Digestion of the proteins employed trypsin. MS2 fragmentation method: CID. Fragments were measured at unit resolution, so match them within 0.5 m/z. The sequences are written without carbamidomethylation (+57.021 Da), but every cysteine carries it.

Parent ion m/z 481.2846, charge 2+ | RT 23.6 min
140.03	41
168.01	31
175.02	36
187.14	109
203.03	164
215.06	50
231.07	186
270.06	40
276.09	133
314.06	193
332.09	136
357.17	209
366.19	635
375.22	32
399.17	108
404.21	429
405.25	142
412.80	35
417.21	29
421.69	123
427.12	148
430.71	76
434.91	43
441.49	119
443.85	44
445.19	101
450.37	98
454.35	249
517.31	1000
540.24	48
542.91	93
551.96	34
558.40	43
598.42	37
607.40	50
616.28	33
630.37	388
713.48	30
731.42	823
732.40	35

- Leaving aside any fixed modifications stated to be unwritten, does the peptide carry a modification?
  None.

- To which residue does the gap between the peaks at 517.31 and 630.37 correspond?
  Observed difference: 113.06. Matching residue: leucine or isoleucine (L/I). Residue mass: 113.08.

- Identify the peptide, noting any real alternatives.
  TETILKTR
Confidence in the match: firm, 99%

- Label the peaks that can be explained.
  y1+ 175.02
a2+ 203.03
b2+ 231.07
y2+ 276.09
b3-H2O+ 314.06
b3+ 332.09
y6-H2O++ 357.17
y6++ 366.19
y3+ 404.21
y3+ iso1 405.25
a4+ 417.21
y7-H2O++ 421.69
b4-H2O+ 427.12
y7++ 430.71
b4+ 445.19
y4+ 517.31
b5-H2O+ 540.24
b5+ 558.40
y5+ 630.37
y6-H2O+ 713.48
y6+ 731.42
y6+ iso1 732.40

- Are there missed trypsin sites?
  After K6; 1 in total.